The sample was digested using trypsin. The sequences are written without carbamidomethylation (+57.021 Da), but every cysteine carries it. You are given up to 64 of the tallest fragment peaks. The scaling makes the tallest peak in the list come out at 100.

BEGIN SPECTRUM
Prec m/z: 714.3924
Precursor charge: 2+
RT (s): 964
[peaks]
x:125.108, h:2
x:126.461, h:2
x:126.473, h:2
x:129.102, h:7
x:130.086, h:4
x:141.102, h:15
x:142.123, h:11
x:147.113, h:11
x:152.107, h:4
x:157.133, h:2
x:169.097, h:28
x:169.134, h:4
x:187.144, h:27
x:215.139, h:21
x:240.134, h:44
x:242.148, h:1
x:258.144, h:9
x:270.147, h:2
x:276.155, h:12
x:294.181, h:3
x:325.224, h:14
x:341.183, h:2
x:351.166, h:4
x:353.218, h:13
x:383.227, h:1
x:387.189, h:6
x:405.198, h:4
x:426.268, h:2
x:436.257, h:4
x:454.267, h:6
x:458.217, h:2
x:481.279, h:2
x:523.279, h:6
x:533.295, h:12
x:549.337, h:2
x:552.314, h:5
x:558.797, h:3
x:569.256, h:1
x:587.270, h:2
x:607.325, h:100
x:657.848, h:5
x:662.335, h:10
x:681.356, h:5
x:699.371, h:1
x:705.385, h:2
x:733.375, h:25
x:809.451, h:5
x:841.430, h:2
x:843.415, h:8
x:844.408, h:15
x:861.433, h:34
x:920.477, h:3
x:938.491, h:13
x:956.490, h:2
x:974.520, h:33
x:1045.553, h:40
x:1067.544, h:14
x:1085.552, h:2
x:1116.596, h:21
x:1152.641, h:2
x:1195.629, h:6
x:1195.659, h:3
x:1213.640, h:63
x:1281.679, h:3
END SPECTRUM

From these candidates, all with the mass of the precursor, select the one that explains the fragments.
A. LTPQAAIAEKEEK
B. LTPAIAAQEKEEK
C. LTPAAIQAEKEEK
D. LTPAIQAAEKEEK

LTPAAIQAEKEEK, labeled C. b and y ions with a match: 14 for A, 17 for B, 20 for C and 17 for D.

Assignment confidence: 99%
Annotated peaks: 607.33 -> y11^2; 1213.64 -> y11; 240.13 -> int. PAA; 1045.55 -> y9; 861.43 -> y7; 974.52 -> y8; 169.10 -> int. PA; 187.14 -> a2; 733.38 -> y6; 1116.60 -> y10; 215.14 -> b2; 141.10 -> int. PA-CO; 844.41 -> y7-NH3; 353.22 -> int. PAAI; 276.16 -> y2; 533.30 -> y4; 147.11 -> y1; 662.34 -> y5; 258.14 -> y2-H2O; 843.42 -> y7-H2O; 129.10 -> y1-H2O; 1195.63 -> y11-H2O; 454.27 -> b5; 523.28 -> y9^2; 387.19 -> y3-H2O; 657.85 -> y12^2; 552.31 -> int. PAAIQA; 405.20 -> y3; 436.26 -> b5-H2O; 130.09 -> y1-NH3; 294.18 -> b3-H2O; 558.80 -> y10^2; 1281.68 -> b12; 481.28 -> int. PAAIQ; 705.39 -> p-H2O^2; 270.15 -> int. TPA; 1152.64 -> b11; 341.18 -> int. TPAA; 549.34 -> b6-H2O; 383.23 -> b4; 242.15 -> int. IQ